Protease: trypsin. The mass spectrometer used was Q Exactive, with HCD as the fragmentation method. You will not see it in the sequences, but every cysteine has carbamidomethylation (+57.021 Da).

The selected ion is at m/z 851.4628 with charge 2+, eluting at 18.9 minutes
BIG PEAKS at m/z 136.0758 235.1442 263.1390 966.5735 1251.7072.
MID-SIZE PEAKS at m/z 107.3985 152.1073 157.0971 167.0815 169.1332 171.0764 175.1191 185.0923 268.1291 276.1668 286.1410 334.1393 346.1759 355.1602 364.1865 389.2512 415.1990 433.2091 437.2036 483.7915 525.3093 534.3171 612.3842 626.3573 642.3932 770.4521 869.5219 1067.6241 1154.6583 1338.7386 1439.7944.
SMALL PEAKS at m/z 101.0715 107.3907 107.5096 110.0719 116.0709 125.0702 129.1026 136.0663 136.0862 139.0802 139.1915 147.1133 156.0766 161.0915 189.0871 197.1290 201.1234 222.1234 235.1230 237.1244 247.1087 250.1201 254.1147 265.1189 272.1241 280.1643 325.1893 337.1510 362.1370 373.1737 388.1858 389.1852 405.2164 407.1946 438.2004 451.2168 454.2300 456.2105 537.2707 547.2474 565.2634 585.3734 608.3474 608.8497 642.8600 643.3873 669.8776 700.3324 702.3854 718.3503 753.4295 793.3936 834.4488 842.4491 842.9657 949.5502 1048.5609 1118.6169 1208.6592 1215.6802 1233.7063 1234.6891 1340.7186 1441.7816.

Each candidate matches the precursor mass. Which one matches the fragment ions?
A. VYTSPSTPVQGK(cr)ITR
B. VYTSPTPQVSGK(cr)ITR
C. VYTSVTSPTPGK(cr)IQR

Best fit: A

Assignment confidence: 0.99
Annotated peaks: y1 +R (175.1191); y2 +T (276.1668); y3 +I (389.2512); y4 +K(cr) (585.3734); y5 +G (642.3932); y6 +Q (770.4521); y7 +V (869.5219); y8 +P (966.5735); y8++ (483.7915); y9 +T (1067.6241); y9++ (534.3171); y10 +S (1154.6583); y11 +P (1251.7072); y11++ (626.3573); y12 +S (1338.7386); y12++ (669.8776); y13 +T (1439.7944); b2 +VY (263.1390); b3 +T (364.1865); b4 +S (451.2168); y6-NH3 (753.4295); y8-NH3 (949.5502); y9-H2O++ (525.3093); y11-H2O (1233.7063); y11-NH3 (1234.6891); b3-H2O (346.1759); b4-H2O (433.2091); a2 (235.1442); int(SP-CO) (157.0971); int(TS-CO) (161.0915); int(SP-H2O) (167.0815); int(PV-CO) (169.1332); int(TS-H2O) (171.0764); int(SP) (185.0923); int(TS) (189.0871); int(PV) (197.1290); int(YT-CO) (237.1244); int(YT-H2O) (247.1087); int(SPS-H2O) (254.1147); int(YT) (265.1189); int(TSP-H2O) (268.1291); int(SPS) (272.1241); int(TSP) (286.1410); int(PVQ) (325.1893); int(TSPS) (373.1737); imm Q (101.0715); imm Y (136.0758)